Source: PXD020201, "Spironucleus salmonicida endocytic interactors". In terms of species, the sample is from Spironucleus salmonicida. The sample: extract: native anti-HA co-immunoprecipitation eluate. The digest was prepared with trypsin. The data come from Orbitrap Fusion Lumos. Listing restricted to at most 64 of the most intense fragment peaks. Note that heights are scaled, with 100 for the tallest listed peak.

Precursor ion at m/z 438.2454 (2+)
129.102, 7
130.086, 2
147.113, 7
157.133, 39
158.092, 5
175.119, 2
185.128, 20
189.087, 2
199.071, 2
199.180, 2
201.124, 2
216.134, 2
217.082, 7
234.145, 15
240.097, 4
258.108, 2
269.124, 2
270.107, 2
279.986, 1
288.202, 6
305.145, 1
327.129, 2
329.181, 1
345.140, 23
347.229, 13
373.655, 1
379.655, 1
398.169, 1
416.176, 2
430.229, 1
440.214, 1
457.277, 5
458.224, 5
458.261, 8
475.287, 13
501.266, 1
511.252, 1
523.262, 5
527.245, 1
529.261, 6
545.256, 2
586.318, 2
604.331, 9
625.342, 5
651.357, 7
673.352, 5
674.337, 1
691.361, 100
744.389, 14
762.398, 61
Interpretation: LASEQLSK, probability 0.99
Mods: none | Molecular formula: C37H66N10O14 | Monoisotopic mass: 874.4760 Da | Share of listed intensity explained: 89% | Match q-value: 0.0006
Explained peaks:
147.11 y1
234.15 y2
347.23 y3
475.29 y4
604.33 y5
691.36 y6
762.40 y7
185.13 b2
529.26 b5
129.10 y1-H2O
130.09 y1-NH3
216.13 y2-H2O
457.28 y4-H2O
458.26 y4-NH3
586.32 y5-H2O
673.35 y6-H2O
674.34 y6-NH3
744.39 y7-H2O
511.25 b5-H2O
157.13 a2
501.27 a5
189.09 int(SE-CO)
199.07 int(SE-H2O)
201.12 int(LS)
217.08 int(SE)
240.10 int(EQ-H2O)
258.11 int(EQ)
327.13 int(SEQ-H2O)
329.18 int(QLS)
345.14 int(SEQ)
416.18 int(ASEQ)
458.22 int(SEQL)